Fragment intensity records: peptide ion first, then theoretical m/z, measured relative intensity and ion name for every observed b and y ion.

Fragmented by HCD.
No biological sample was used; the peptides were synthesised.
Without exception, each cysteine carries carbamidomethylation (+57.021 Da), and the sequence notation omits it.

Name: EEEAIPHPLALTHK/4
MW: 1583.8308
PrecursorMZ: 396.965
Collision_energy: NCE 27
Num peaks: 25
142.589 1 y2++
147.113 6 y1
193.113 2 y3++
249.655 4 y4++
259.092 5 b2
260.497 1 y7+++
284.172 12 y2
285.174 3 y5++
306.184 1 y8+++
338.535 16 y9+++
376.229 3 y10+++
385.219 23 y3
388.135 2 b3
390.242 17 y7++
458.772 23 y8++
459.172 2 b4
498.303 17 y4
507.298 58 y9++
563.840 3 y10++
569.341 15 y5
599.359 2 y11++
682.425 6 y6
779.477 100 y7
916.536 1 y8
1013.589 1 y9

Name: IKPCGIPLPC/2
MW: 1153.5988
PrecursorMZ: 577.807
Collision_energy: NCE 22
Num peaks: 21
179.048 2 y1
242.186 8 b2
276.101 100 y2
335.191 1 b6++
339.239 1 b3
383.718 1 b7++
389.185 1 y3
440.260 1 b8++
486.238 11 y4
488.786 4 b9++
499.270 1 b4
521.265 1 y9++
556.291 1 b5
599.322 1 y5
656.344 1 y6
669.375 12 b6
766.428 3 b7
816.374 1 y7
879.512 75 b8
913.427 17 y8
1041.522 1 y9

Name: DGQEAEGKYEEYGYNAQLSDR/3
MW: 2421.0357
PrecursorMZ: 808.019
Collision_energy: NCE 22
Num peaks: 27
175.119 28 y1
301.114 40 b3
377.178 66 y3
402.204 22 y7++
430.157 29 b4
483.736 32 y8++
490.262 53 y4
512.246 23 y9++
593.778 35 y10++
618.321 70 y5
618.754 43 b11++
689.358 82 y6
728.797 43 b13++
803.401 100 y7
815.353 28 b8
868.400 26 y14++
896.910 37 y15++
902.868 56 b16++
961.432 43 y16++
966.464 41 y8
996.950 70 y17++
1023.485 96 y9
1061.472 33 y18++
1107.459 29 b10
1186.549 30 y10
1236.501 47 b11
1399.565 33 b12

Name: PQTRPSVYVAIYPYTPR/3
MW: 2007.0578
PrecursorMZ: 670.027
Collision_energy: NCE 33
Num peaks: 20
175.119 14 y1
226.119 18 b2
272.172 7 y2
317.171 19 y5++
373.219 6 y3
383.714 17 b7++
398.703 5 y6++
465.246 50 b8++
514.780 38 b9++
536.283 9 y4
550.298 29 b10++
633.336 100 y5
766.421 25 b7
796.399 49 y6
909.483 27 y7
929.484 33 b8
980.520 20 y8
1028.552 9 b9
1099.589 41 b10
1212.674 8 b11

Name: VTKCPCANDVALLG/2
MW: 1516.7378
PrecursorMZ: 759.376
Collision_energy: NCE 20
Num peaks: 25
189.123 28 y2
201.123 3 b2
302.207 14 y3
329.218 6 b3
373.245 6 y4
472.313 2 y5
489.249 15 b4
523.723 2 b9++
573.258 6 b10++
608.776 40 b11++
659.318 3 y12++
665.318 100 b12++
701.383 2 y7
721.860 75 b13++
746.332 6 b6
772.420 1 y8
817.370 10 b7
931.412 4 b8
1029.503 6 y10
1046.439 6 b9
1145.508 11 b10
1189.534 2 y11
1216.545 23 b11
1317.629 2 y12
1329.629 26 b12

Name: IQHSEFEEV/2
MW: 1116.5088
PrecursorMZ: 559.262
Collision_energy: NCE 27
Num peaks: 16
118.086 46 y1
242.150 3 b2
247.129 18 y2
298.145 4 b5++
371.680 4 b6++
376.171 3 y3
379.209 13 b3
436.201 22 b7++
466.241 9 b4
500.722 37 b8++
523.240 2 y4
595.283 25 b5
742.352 46 b6
871.394 100 b7
876.373 3 y7
1000.437 85 b8

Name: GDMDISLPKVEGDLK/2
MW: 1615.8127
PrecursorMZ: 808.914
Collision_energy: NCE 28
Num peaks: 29
147.113 13 y1
173.056 2 b2
260.197 45 y2
304.096 5 b3
375.224 1 y3
419.123 41 b4
432.245 10 y4
443.256 3 y8++
499.798 1 y9++
532.207 16 b5
543.314 8 y10++
561.288 9 y5
599.856 17 y11++
619.239 14 b6
657.369 9 y12++
660.356 8 y6
722.889 26 y13++
732.323 8 b7
780.403 3 y14++
788.451 5 y7
885.504 100 y8
998.588 20 y9
1056.539 5 b10
1085.620 58 y10
1185.582 6 b11
1198.704 10 y11
1313.731 6 y12
1357.630 23 b13
1470.714 3 b14

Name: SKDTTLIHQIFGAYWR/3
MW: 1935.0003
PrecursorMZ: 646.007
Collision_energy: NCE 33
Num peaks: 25
175.119 21 y1
216.134 47 b2
331.161 21 b3
361.198 7 y2
432.209 10 b4
448.745 15 b8++
512.775 38 b9++
524.262 11 y3
569.317 9 b10++
589.299 63 y9++
595.299 7 y4
642.851 5 b11++
652.320 60 y5
702.383 7 y11++
752.907 14 y12++
759.425 14 b7
799.389 100 y6
803.430 17 y13++
860.944 79 y14++
896.484 17 b8
912.473 81 y7
1024.542 7 b9
1040.531 62 y8
1177.590 48 y9
1290.674 8 y10

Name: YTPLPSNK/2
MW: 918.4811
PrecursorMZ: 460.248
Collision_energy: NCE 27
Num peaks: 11
147.113 1 y1
223.124 1 y4++
261.156 2 y2
265.118 31 b2
328.192 71 y6++
348.188 2 y3
378.716 4 y7++
445.241 93 y4
558.325 6 y5
655.377 100 y6
756.425 3 y7

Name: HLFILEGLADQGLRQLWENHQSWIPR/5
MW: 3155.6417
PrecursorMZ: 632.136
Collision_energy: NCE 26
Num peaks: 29
175.119 4 y1
251.150 8 b2
272.172 9 y2
312.697 4 b5++
377.218 12 b6++
398.219 9 b3
405.729 15 b7++
462.271 7 b8++
511.303 56 b4
519.267 3 y8++
571.335 3 y4
619.332 3 b11++
624.387 39 b5
640.671 15 y15+++
658.367 6 y5
676.828 7 y10++
683.357 21 y16+++
721.700 43 y17+++
733.370 7 y11++
745.379 100 y18+++
753.429 14 b6
782.436 4 b14++
783.073 17 y19+++
786.426 7 y6
797.400 6 y12++
802.081 80 y20+++
810.451 38 b7
845.095 34 y21+++
923.535 6 b8

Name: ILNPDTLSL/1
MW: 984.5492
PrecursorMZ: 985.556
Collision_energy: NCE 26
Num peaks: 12
219.134 1 y2
227.175 4 b2
341.218 13 b3
433.266 2 y4
438.271 1 b4
553.298 8 b5
645.345 100 y6
654.346 41 b6
759.388 25 y7
767.430 39 b7
854.462 14 b8
872.472 2 y8

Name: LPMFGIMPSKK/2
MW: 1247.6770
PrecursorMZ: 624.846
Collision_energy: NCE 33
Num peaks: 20
147.113 23 y1
211.144 28 b2
275.208 5 y2
342.185 8 b3
454.257 4 y8++
459.293 42 y4
489.253 7 b4
519.777 7 y9++
546.274 11 b5
568.304 100 y10++
590.333 21 y5
659.359 6 b6
703.417 7 y6
760.439 44 y7
790.399 6 b7
907.507 64 y8
974.484 2 b9
1038.547 42 y9
1102.579 2 b10
1135.600 12 y10

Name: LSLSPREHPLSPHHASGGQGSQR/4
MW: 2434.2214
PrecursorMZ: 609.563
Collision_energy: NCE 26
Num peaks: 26
201.123 14 b2
390.210 1 y3
447.231 3 y4
460.751 9 b8++
492.734 18 y10++
505.919 50 y15+++
530.283 21 b14+++
553.962 31 b15+++
561.263 3 y11++
565.819 4 b10++
582.973 7 b16+++
653.306 17 y13++
679.004 25 y19+++
689.333 9 y7
708.014 40 y20+++
709.848 7 y14++
726.391 24 b13++
745.709 84 y21+++
758.374 25 y15++
774.720 100 y22+++
776.365 30 y8
783.436 2 b7
794.921 2 b14++
847.402 18 y9
920.495 26 b8
984.461 2 y10

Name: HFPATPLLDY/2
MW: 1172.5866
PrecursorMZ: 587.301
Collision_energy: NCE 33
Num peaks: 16
182.081 79 y1
277.640 2 b5++
285.135 81 b2
297.108 77 y2
326.166 14 b6++
382.708 4 b7++
410.192 5 y3
439.250 43 b8++
453.224 12 b4
554.272 76 b5
620.329 15 y5
651.325 2 b6
721.377 2 y6
764.409 100 b7
877.493 30 b8
992.520 22 b9